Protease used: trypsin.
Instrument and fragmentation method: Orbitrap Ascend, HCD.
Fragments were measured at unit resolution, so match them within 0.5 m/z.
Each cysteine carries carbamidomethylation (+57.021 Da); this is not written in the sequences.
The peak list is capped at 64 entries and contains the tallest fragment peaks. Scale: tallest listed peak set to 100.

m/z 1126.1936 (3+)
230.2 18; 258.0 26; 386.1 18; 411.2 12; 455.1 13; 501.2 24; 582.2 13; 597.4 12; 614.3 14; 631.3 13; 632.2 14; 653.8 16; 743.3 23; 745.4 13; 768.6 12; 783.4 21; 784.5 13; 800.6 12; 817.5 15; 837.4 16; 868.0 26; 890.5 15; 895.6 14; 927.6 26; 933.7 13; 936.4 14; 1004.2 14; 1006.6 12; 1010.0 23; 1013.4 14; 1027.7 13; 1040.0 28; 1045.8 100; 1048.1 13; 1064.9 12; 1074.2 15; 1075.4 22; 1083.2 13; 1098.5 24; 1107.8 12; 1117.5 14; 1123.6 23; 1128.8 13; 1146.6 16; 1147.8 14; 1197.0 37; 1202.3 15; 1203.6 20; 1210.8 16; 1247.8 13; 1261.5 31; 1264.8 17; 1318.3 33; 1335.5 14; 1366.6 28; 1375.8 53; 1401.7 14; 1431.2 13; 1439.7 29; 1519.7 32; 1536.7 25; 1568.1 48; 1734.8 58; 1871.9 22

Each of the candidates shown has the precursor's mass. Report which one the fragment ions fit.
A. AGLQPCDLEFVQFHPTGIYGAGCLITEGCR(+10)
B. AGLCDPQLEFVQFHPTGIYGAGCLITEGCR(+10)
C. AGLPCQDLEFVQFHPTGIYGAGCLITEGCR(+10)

Result: C, AGLPCQDLEFVQFHPTGIYGAGCLITEGCR(+10). Matched b and y ion counts: 20 for A, 20 for B and 22 for C.

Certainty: high
Fragment ions: 632.2 -> y_5, 745.4 -> y_6, 837.4 -> b_8-H2O, 868.0 -> y_16++, 927.6 -> y_17-H2O++, 936.4 -> y_17++, 1010.0 -> y_18++, 1045.8 -> y_27+++, 1074.2 -> y_19++, 1075.4 -> y_9, 1123.6 -> y_20++, 1146.6 -> y_10, 1197.0 -> y_21++, 1203.6 -> y_11, 1261.5 -> y_22++, 1318.3 -> y_23++, 1366.6 -> y_12, 1375.8 -> y_24++, 1439.7 -> y_25++, 1519.7 -> y_26++, 1536.7 -> y_14, 1568.1 -> y_27++, 1734.8 -> y_16, 1871.9 -> y_17